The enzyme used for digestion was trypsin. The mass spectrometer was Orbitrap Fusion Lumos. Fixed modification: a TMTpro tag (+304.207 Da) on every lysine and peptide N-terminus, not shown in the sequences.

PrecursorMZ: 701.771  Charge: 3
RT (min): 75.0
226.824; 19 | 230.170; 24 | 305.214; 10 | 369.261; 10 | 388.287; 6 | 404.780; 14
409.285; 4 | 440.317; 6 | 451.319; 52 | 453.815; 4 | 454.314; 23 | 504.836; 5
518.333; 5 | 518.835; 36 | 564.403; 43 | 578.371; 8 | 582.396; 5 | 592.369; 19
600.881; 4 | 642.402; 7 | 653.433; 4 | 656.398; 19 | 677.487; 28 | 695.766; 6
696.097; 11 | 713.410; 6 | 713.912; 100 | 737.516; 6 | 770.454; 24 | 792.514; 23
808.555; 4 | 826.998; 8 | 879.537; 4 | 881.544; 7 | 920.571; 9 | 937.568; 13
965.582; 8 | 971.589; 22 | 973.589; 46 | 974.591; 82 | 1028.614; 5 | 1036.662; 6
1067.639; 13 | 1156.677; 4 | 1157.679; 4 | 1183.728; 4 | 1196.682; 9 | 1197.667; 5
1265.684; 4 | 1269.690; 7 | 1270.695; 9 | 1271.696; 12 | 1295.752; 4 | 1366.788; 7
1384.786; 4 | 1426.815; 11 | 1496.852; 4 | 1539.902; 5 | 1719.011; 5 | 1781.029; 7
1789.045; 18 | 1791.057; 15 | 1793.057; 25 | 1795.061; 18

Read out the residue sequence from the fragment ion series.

The precursor ion (m/z 701.771, charge 3+) has a neutral mass of 2102.291 Da.

y series read C-terminus first; origin at water plus a proton (19.018):
y1 451.319: +432.301 = K(+304.21)
y2 564.403: +113.084 = L/I
y3 677.487: +113.084 = L/I
y4 792.514: +115.027 = D
y5 920.571: +128.057 = Q
y6 1067.639: +147.068 = F
y7 1196.682: +129.043 = E
y8 1295.752: +99.070 = V
y9 1366.788: +71.036 = A
From the last y ion up to MH+: 736.51 = K(+304.21) with the terminal +304.21

Reading the b ions from the N-terminus, with a proton (1.007) as the start:
b1 737.516: +736.509 = K(+304.21) with the terminal +304.21
b2 808.555: +71.039 = A
b4 1036.662: +228.107 = maybe D + L/I, or E + V, or M + P; order not shown
b5 1183.728: +147.066 = F
b7 1426.815: +243.087 = maybe D + Q, or E + N, or G + W; order not shown
b8 1539.902: +113.087 = L/I
Taking water and the last b ion from MH+ leaves 545.39 = maybe K(+304.21) + L/I; order not shown

Spectrum assigned to KAVEFQDILK (calc. 2102.292 Da). The steps do not tell L from I, so the letters chosen there are not shown by the ladders.

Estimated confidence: 99%
Annotation: {"cleaved tag": 305.214, "b1++": 369.261, "b2++": 404.780, "y1": 451.319, "b3++": 454.314, "b4++": 518.835, "y2": 564.403, "b5++": 592.369, "b6++": 656.398, "y3": 677.487, "precursor-H2O+++": 695.766, "precursor-NH3+++": 696.097, "b7++": 713.912, "b1": 737.516, "b8++": 770.454, "y4": 792.514, "b2": 808.555, "b9++": 826.998, "y5": 920.571, "b4": 1036.662, "y6": 1067.639, "b5": 1183.728, "y7": 1196.682, "y8": 1295.752, "y9": 1366.788, "b7": 1426.815, "b8": 1539.902}